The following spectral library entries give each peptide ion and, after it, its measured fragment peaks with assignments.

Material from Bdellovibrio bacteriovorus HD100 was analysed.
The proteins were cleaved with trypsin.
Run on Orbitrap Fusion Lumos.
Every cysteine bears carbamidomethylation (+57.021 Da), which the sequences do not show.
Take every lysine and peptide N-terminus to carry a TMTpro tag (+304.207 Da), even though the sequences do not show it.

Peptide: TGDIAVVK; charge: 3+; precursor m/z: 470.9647
productMz=226.816 | I=43
productMz=226.831 | I=15
productMz=230.170 | I=28
productMz=233.181 | I=16
productMz=275.698 | I=20 | annotation=y2++
productMz=305.215 | I=47 | annotation=cleaved tag
productMz=332.204 | I=13
productMz=346.202 | I=19
productMz=381.719 | I=14
productMz=388.289 | I=23
productMz=406.263 | I=46 | annotation=b1
productMz=450.317 | I=33
productMz=451.320 | I=731 | annotation=y1
productMz=461.304 | I=17
productMz=463.282 | I=36 | annotation=b2
productMz=480.310 | I=13
productMz=506.325 | I=14
productMz=549.386 | I=23
productMz=550.388 | I=613 | annotation=y2
productMz=577.308 | I=38
productMz=578.311 | I=999 | annotation=b3
productMz=598.365 | I=10
productMz=625.839 | I=12
productMz=649.456 | I=128 | annotation=y3
productMz=663.399 | I=51 | annotation=a4
productMz=690.395 | I=27
productMz=691.394 | I=540 | annotation=b4
productMz=720.493 | I=18 | annotation=y4
productMz=734.435 | I=45 | annotation=a5
productMz=761.429 | I=20
productMz=762.431 | I=669 | annotation=b5
productMz=833.506 | I=15 | annotation=a6
productMz=861.500 | I=81 | annotation=b6
P(correct): 99%

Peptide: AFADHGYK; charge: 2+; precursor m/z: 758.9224
productMz=201.173 | I=103
productMz=224.196 | I=97
productMz=226.816 | I=999
productMz=226.831 | I=368
productMz=230.170 | I=107
productMz=243.367 | I=116
productMz=299.061 | I=205
productMz=305.214 | I=207 | annotation=cleaved tag
productMz=332.033 | I=103
productMz=354.078 | I=81
productMz=356.938 | I=84
productMz=360.029 | I=143
productMz=376.252 | I=379 | annotation=b1
productMz=388.287 | I=117
productMz=416.038 | I=114
productMz=436.716 | I=120
productMz=451.320 | I=387 | annotation=y1
productMz=515.796 | I=87
productMz=523.320 | I=217 | annotation=b2
productMz=599.190 | I=102
productMz=614.385 | I=188 | annotation=y2
productMz=647.327 | I=113
productMz=671.402 | I=432 | annotation=y3
productMz=688.394 | I=190
productMz=709.383 | I=785 | annotation=b4
productMz=745.293 | I=117
productMz=749.921 | I=136 | annotation=p-H2O++
productMz=808.461 | I=616 | annotation=y4
productMz=846.445 | I=366 | annotation=b5
productMz=903.459 | I=115 | annotation=b6
productMz=923.490 | I=263 | annotation=y5
productMz=994.526 | I=114 | annotation=y6
productMz=1066.528 | I=200 | annotation=b7
productMz=1141.603 | I=145 | annotation=y7
productMz=1212.628 | I=162
productMz=1344.710 | I=170
productMz=1355.704 | I=876
productMz=1360.722 | I=403
productMz=1361.721 | I=455
productMz=1404.398 | I=91
P(correct): 99%

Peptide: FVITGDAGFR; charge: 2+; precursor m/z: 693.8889
productMz=226.822 | I=123
productMz=230.169 | I=38
productMz=233.179 | I=49
productMz=305.160 | I=44 | annotation=y2-NH3
productMz=305.214 | I=87 | annotation=cleaved tag
productMz=323.224 | I=33
productMz=362.182 | I=72 | annotation=y3-NH3
productMz=379.207 | I=30 | annotation=y3
productMz=424.287 | I=77 | annotation=a1
productMz=433.216 | I=58 | annotation=y4-NH3
productMz=449.212 | I=36
productMz=450.245 | I=999 | annotation=y4
productMz=451.320 | I=71
productMz=452.283 | I=225 | annotation=b1
productMz=522.356 | I=39
productMz=551.350 | I=175 | annotation=b2
productMz=622.292 | I=37 | annotation=y6
productMz=662.367 | I=51
productMz=664.436 | I=136 | annotation=b3
productMz=676.337 | I=33
productMz=684.882 | I=29 | annotation=p-H2O++
productMz=706.314 | I=28 | annotation=y7-NH3
productMz=719.387 | I=29
productMz=723.338 | I=74 | annotation=y7
productMz=765.481 | I=51 | annotation=b4
productMz=836.424 | I=105 | annotation=y8
productMz=935.491 | I=149 | annotation=y9
productMz=937.529 | I=177 | annotation=b6
productMz=1008.563 | I=31 | annotation=b7
productMz=1060.504 | I=27
productMz=1065.588 | I=67 | annotation=b8
productMz=1082.555 | I=64
productMz=1154.587 | I=59
productMz=1157.593 | I=46
productMz=1208.603 | I=90
productMz=1213.638 | I=52
productMz=1214.637 | I=64
productMz=1225.630 | I=730
productMz=1230.647 | I=361
productMz=1231.651 | I=401
P(correct): 99%

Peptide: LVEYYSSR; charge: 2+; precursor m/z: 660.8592
productMz=226.822 | I=185
productMz=230.169 | I=56
productMz=232.177 | I=31
productMz=233.180 | I=38
productMz=245.124 | I=55 | annotation=y2-NH3
productMz=262.150 | I=49 | annotation=y2
productMz=305.214 | I=82 | annotation=cleaved tag
productMz=332.155 | I=88 | annotation=y3-NH3
productMz=349.181 | I=48 | annotation=y3
productMz=390.303 | I=57 | annotation=a1
productMz=392.180 | I=57 | annotation=VEY internal
productMz=418.298 | I=151 | annotation=b1
productMz=451.319 | I=90
productMz=495.219 | I=45 | annotation=y4-NH3
productMz=512.245 | I=47 | annotation=y4
productMz=517.367 | I=129 | annotation=b2
productMz=588.401 | I=28
productMz=628.888 | I=148
productMz=646.409 | I=338 | annotation=b3
productMz=651.852 | I=98 | annotation=p-H2O++
productMz=658.282 | I=32 | annotation=y5-NH3
productMz=675.308 | I=316 | annotation=y5
productMz=781.476 | I=41 | annotation=a4
productMz=804.351 | I=78 | annotation=y6
productMz=809.472 | I=245 | annotation=b4
productMz=903.416 | I=132 | annotation=y7
productMz=944.540 | I=27 | annotation=a5
productMz=972.538 | I=78 | annotation=b5
productMz=1016.501 | I=69
productMz=1059.563 | I=37 | annotation=b6
productMz=1088.537 | I=67
productMz=1091.549 | I=83
productMz=1095.630 | I=34
productMz=1096.634 | I=83
productMz=1142.551 | I=156
productMz=1147.568 | I=92
productMz=1148.571 | I=132
productMz=1159.573 | I=999
productMz=1164.590 | I=721
productMz=1166.591 | I=739
P(correct): 99%